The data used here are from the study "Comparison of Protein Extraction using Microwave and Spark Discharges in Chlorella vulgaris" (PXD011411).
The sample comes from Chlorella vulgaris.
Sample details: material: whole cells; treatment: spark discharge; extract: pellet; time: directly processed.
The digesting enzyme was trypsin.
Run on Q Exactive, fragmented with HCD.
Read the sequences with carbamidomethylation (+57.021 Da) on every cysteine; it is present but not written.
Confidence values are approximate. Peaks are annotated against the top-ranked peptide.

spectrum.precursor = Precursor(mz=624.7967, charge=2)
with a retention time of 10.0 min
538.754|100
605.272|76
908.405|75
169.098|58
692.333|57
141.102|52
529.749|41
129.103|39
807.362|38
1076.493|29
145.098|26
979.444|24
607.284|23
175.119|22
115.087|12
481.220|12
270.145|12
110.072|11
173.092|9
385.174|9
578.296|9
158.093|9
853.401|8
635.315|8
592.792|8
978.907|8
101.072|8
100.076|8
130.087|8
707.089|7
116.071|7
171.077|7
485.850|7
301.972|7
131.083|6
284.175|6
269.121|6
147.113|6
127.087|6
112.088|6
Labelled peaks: y1 +R 175.119, y6 578.296, y7 +G 635.315, y8 +G 692.333, y9 +D 807.362, y10 +T 908.405, y11 +A 979.444, y12 +P 1076.493, y12 2+ 538.754, b2 +AT 173.092, b3 +P 270.145, y1-NH3 158.093, y11-H2O 2+ 481.220, y12-H2O 2+ 529.749, a2 145.098, int(PA-CO) 141.102, int(PA) 169.098, int(PATD) 385.174, imm(R-NH3) 112.088
Proposed peptide: ATPATDGGTSTGGR [very strong]
Calculated mass: 1247.5742 Da; Error: +3.7 ppm; Share of listed intensity explained: 68%; Cleavages seen: 8 of 13; Protein's organism: Chlorella vulgaris; Precursor neutral mass: 1247.579 Da; Order not shown by the fragments: A1-T2, T9-G13